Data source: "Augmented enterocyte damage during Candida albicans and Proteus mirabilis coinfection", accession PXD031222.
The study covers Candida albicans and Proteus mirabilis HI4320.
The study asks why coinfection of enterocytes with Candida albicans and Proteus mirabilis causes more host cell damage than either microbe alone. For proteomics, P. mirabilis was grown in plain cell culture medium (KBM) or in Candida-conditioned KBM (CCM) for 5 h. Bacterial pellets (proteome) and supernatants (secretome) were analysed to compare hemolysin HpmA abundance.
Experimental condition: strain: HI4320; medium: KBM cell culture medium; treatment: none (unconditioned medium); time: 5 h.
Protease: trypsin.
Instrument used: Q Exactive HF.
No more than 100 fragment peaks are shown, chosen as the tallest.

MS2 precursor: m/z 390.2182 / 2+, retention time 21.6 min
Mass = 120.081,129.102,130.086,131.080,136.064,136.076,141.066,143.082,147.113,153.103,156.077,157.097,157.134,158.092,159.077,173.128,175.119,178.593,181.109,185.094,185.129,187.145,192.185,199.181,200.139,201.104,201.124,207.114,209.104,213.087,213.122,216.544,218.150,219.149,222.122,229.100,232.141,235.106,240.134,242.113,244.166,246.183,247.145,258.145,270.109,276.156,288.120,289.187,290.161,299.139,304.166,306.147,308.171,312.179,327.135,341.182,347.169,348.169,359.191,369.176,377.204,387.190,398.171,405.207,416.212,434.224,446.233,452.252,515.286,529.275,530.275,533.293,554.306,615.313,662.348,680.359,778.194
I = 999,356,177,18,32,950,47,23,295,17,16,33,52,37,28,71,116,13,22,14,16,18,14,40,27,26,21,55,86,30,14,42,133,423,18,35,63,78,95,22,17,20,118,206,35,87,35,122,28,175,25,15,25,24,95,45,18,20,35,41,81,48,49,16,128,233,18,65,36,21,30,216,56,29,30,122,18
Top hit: VFVGTEK
Confidence: 99%
Alternative assignments: none found
Modified residues: none; Error: -0.8 ppm; Share of listed intensity explained: 56%; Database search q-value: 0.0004; Protein: Outer membrane protein assembly factor BamB (bamB, B4EZT0)
Labelled peaks: {"120.081": "imm. F", "129.102": "y1-H2O", "130.086": "y1-NH3", "131.080": "internal-GT-CO", "141.066": "internal-GT-H2O", "147.113": "y1", "157.097": "internal-VG", "159.077": "internal-GT", "209.104": "y4-NH3²⁺", "219.149": "a2", "247.145": "b2", "258.145": "y2-H2O", "270.109": "internal-GTE-H2O", "276.156": "y2", "288.120": "internal-GTE", "304.166": "internal-FVG", "359.191": "y3-H2O", "377.204": "y3", "387.190": "internal-VGTE", "416.212": "y4-H2O", "434.224": "y4", "515.286": "y5-H2O", "533.293": "y5", "615.313": "b6-H2O", "662.348": "y6-H2O", "680.359": "y6"}